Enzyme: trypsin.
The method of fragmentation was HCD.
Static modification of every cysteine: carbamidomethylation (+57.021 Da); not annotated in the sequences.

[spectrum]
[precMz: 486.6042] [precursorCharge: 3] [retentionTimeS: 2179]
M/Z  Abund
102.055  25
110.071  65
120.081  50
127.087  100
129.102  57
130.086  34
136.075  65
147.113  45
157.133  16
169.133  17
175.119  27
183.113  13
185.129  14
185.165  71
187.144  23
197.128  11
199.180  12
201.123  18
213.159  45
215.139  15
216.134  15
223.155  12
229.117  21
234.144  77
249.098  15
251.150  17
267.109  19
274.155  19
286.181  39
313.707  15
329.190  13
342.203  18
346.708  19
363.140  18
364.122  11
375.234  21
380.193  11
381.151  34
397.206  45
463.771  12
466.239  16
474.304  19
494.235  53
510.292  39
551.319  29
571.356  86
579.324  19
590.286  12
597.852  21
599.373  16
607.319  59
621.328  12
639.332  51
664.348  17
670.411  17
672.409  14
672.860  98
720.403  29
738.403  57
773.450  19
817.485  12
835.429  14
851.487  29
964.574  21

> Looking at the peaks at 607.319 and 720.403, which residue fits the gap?
A difference of 113.084 is observed; it matches leucine or isoleucine (L/I), residue mass 113.084.

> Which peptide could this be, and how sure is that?
1. INEHLIVELYSK: very strong, 99%

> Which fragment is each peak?
147.113 y1; 234.144 y2; 397.206 y3; 510.292 y4; 639.332 y5; 738.403 y6; 851.487 y7; 964.574 y8; 551.319 y9^2; 672.860 y11^2; 494.235 b4; 607.319 b5; 720.403 b6; 129.102 y1-18; 130.086 y1-17; 216.134 y2-18; 621.328 y5-18; 664.348 y11-17^2; 466.239 a4; 579.324 a5; 185.165 IV-28 internal; 201.123 VE-28 internal; 213.159 IV internal; 223.155 HL-28 internal; 229.117 VE internal; 249.098 EH-18 internal; 251.150 HL internal; 267.109 EH internal; 342.203 IVE internal; 363.140 NEH-18 internal; 380.193 EHL internal; 381.151 NEH internal; 102.055 imm E; 110.071 imm H; 136.075 imm Y

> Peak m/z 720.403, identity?
Identity of m/z 720.403: b6 - the first 6 residues (INEHLI), charge 1+.

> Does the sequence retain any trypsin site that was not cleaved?
There are none.

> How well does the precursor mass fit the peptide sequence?
Calc. m/z 486.6048, error -1.2 ppm.